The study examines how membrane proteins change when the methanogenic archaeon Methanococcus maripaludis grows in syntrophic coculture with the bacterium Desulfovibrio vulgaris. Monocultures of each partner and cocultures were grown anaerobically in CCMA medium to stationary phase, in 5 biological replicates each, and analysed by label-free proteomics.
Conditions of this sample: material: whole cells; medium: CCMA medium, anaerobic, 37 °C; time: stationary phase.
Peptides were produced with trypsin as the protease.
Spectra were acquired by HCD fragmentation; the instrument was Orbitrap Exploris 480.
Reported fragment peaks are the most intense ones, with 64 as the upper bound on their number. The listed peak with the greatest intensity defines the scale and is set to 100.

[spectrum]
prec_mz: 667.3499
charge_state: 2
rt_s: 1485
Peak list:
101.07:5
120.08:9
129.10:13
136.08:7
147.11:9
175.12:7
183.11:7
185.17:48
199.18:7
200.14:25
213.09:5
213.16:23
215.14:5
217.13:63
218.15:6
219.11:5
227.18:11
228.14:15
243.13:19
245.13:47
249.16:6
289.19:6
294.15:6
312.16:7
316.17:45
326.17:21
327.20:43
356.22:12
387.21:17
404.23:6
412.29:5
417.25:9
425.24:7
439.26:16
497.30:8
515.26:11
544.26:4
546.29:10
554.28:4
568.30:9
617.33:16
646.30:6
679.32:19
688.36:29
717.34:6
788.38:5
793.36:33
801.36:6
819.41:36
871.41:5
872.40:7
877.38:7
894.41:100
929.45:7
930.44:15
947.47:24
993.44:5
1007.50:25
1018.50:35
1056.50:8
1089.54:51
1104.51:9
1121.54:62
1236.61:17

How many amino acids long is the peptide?
The peptide has 12 residues.

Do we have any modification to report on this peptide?
No, nothing to report.

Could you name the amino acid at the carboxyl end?
Arginine, written R.

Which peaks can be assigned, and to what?
175.12 (y1) | 679.32 (y6) | 793.36 (y7) | 894.41 (y8) | 1007.50 (y9) | 1121.54 (y10) | 213.16 (b2) | 327.20 (b3) | 877.38 (y8-17) | 1104.51 (y10-17) | 185.17 (a2) | 120.08 (immonium F)

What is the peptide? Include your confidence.
VINITNGNFGER
Estimated probability: 0.99

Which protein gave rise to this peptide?
Aspartate aminotransferase (aspC, Q6M080, Methanococcus maripaludis), residues 84 to 95.

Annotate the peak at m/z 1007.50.
m/z 1007.50 is y9: the last 9 residues (ITNGNFGER), charge 1+.

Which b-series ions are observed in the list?
b2 and b3.